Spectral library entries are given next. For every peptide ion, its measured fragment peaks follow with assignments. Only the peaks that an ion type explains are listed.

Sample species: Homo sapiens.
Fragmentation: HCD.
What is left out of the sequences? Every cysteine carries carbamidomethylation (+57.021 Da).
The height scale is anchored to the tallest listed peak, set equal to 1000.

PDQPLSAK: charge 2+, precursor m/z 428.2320
129.102,209 <y1-H2O+>
130.086,130 <y1-NH3+>
147.113,208 <y1+>
183.149,67 <int. PL-CO>
185.092,326 <a2+>
211.145,62 <int. PL>
213.087,508 <b2+>
218.150,150 <y2+>
244.092,103 <int. DQ>
280.165,48 <int. PLS-H2O>
298.177,108 <int. PLS>
305.182,349 <y3+>
313.150,103 <a3+>
313.187,48 <y6-H2O++>
341.146,448 <b3+>
369.213,73 <int. PLSA>
418.266,111 <y4+>
419.227,45 <parent-H2O++>
419.720,82 <parent-NH3++>
426.233,33 <int. QPLS>
438.199,55 <b4+>
454.231,32 <int. DQPL>
497.307,51 <y5-H2O+>
515.319,995 <y5+>
551.280,39 <b5+>
625.367,225 <y6-H2O+>
626.353,512 <y6-NH3+>
638.318,36 <b6+>
643.377,265 <y6+>
741.380,79 <y7-NH3+>
758.404,1000 <y7+>
Confidence in the match: 99%

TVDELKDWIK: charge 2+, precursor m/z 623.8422
129.103,881 <y1-H2O+>
130.087,430 <y1-NH3+>
147.113,653 <y1+>
159.093,136 <imm(W)>
173.129,1000 <a2+>
183.113,247 <b2-H2O+>
201.124,568 <b2+>
245.078,191 <int. DE>
260.198,190 <y2+>
302.115,208 <int. DW>
316.152,176 <b3+>
446.277,294 <y3+>
457.265,206 <y7-H2O++>
523.781,337 <y8++>
543.295,181 <y4-H2O+>
561.307,378 <y4+>
573.317,273 <y9++>
689.400,376 <y5+>
802.486,176 <y6+>
931.532,166 <y7+>
1046.555,803 <y8+>
1246.672,147 <parent+>
Confidence in the match: 99%